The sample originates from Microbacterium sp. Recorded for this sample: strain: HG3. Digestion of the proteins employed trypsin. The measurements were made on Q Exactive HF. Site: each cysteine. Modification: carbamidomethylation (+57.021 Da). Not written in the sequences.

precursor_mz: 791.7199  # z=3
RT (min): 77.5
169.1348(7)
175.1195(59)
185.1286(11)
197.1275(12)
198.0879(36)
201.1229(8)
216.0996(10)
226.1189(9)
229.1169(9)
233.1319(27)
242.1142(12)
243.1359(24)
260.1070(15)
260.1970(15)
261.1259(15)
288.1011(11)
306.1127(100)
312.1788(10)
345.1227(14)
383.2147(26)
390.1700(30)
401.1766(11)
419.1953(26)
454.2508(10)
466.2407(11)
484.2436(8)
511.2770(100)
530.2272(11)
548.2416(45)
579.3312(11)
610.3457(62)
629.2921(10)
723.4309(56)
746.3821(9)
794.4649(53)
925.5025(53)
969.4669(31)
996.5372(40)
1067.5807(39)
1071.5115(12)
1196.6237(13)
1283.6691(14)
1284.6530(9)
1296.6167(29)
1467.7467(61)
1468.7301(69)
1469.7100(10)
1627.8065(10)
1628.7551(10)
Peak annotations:
- 175.1195: y1 +R
- 312.1788: y2 +H
- 383.2147: y3 +A
- 454.2508: y4 +A
- 511.2770: y5 +G
- 610.3457: y6 +V
- 723.4309: y7 +L
- 794.4649: y8 +A
- 925.5025: y9 +M
- 996.5372: y10 +A
- 1067.5807: y11 +A
- 1196.6237: y12 +E
- 1283.6691: y13 +S
- 1467.7467: y15 +PS
- 306.1127: b3 +SAM(+15.99)
- 419.1953: b4 +L
- 548.2416: b5 +E
- 746.3821: b7 +VV
- 969.4669: y19-NH3++
- 242.1142: b3-CH4SO
- 288.1011: b3-H2O
- 484.2436: b5-CH4SO
- 530.2272: b5-H2O
- 629.2921: b6-H2O
- 185.1286: internal AL
- 201.1229: internal EV-CO
- 229.1169: internal EV
- 233.1319: internal M(+15.99)L-CO
- 243.1359: internal LE
- 260.1070: internal VC
- 261.1259: internal M(+15.99)L
- 345.1227: internal CPS
- 390.1700: internal M(+15.99)LE
Candidate sequences:
- SAM(+15.99)LEVVCPSSEAAMALVGAAHR, probability 99%
Calculated monoisotopic mass: 2372.1287 Da
Precursor mass error: +3.9 ppm
Intensity explained: 79%
Backbone bonds with an ion: 18 of 22
Protein match: Probable cell division protein WhiA (whiA, A0AAJ5VDP6)
Measured neutral mass: 2372.138 Da